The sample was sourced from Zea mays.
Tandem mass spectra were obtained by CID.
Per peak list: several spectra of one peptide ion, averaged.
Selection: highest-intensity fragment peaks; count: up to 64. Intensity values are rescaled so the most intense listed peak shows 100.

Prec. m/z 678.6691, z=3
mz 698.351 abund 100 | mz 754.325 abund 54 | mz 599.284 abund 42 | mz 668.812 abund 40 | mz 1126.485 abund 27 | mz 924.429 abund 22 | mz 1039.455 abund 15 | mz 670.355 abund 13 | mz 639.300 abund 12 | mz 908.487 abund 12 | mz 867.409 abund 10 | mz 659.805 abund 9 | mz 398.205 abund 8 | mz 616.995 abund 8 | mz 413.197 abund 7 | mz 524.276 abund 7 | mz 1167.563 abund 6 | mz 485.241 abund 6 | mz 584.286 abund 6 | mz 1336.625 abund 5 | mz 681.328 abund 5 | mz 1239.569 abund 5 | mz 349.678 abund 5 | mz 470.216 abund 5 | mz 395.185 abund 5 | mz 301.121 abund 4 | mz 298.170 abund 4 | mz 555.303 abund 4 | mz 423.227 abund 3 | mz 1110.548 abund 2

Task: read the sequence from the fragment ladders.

The neutral mass of the precursor (m/z 678.6691, 3+) is 2032.985 Da.

y ladder as read from the C-terminus, with water plus a proton (19.018) as the base:
y? 423.227: +404.209 = a gap, left open
y? 524.276: +101.049 = T
y? 639.300: +115.024 = D
y? 754.325: +115.025 = D
y? 867.409: +113.084 = L/I
y? 924.429: +57.020 = G
y? 1039.455: +115.026 = D
y? 1126.485: +87.030 = S
y? 1239.569: +113.084 = L/I
y? 1336.625: +97.056 = P
Remainder from the last y ion to MH+: 697.37 = a gap, left open

Series: b; read from: N-terminus; start: a proton (1.007):
b? 485.241: +484.234 = a gap, left open
b? 599.284: +114.043 = N
b? 698.351: +99.067 = V
b? 908.487: +210.136 = possibly L/I + P
b? 1110.548: +202.061 = possibly A + M, or C + V, or D + S
b? 1167.563: +57.015 = G

These singly charged ions give only part of the sequence: {484.234}NVPLSDGLDDT{404.209}. Each L may be isoleucine.

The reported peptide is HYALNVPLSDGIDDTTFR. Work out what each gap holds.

HYAL weighs 484.243, for the gap of 484.234.
TFR weighs 404.217, for the gap of 404.209.
Peptide mass: 2032.985 Da (calculated).

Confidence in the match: 0.99
Fragment assignments: internal-PLS 298.170, b6(2+) 349.678, b7(2+) 398.205, internal-PLSD 413.197, y3 423.227, internal-PLSDG 470.216, b4 485.241, y4 524.276, b11(2+) 584.286, b5 599.284, y5 639.300, y12-H2O(2+) 659.805, y12(2+) 668.812, a6 670.355, b6-NH3 681.328, b6 698.351, y6 754.325, y7 867.409, b8 908.487, y8 924.429, y9 1039.455, b10 1110.548, y10 1126.485, b11 1167.563, y11 1239.569, y12 1336.625